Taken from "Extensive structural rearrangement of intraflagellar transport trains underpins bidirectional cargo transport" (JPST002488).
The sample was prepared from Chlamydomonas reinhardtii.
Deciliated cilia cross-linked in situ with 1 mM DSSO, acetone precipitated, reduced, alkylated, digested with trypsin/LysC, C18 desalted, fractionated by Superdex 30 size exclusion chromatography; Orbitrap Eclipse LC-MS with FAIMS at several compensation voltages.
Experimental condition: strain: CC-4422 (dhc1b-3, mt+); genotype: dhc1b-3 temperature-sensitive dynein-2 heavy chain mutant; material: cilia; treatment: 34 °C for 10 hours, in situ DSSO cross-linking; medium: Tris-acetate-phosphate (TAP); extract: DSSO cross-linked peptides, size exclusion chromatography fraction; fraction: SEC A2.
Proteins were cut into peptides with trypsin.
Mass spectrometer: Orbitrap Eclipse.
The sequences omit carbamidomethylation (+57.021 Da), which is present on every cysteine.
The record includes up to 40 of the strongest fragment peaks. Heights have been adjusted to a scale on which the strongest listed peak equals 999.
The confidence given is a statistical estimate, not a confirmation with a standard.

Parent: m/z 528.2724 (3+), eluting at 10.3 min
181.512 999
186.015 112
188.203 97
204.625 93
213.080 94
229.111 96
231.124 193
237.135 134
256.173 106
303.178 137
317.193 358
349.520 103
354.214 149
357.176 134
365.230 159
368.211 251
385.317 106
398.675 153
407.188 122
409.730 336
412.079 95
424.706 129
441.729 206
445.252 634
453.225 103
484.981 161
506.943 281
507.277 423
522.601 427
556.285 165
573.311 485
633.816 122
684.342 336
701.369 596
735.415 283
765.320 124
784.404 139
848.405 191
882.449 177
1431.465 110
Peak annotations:
237.135  internal HV
317.193  y3
357.176  internal VEQ
365.230  b3
368.211  b6++
424.706  y7++
441.729  b7++
445.252  y4
506.943  precursor-CH4SO+++
507.277  precursor-CH4SO+++ iso1
522.601  precursor-NH3+++
556.285  y5-NH3
573.311  y5
633.816  b10++
684.342  y6-NH3
701.369  y6
735.415  b6
784.404  y7-CH4SO
848.405  y7
882.449  b7
Peptide: KHVEQLM(+15.99)QQQAAR (99%)
Molecular formula: C65H111N23O21S
Bond coverage: 6 of 12
Protein's organism: Chlamydomonas reinhardtii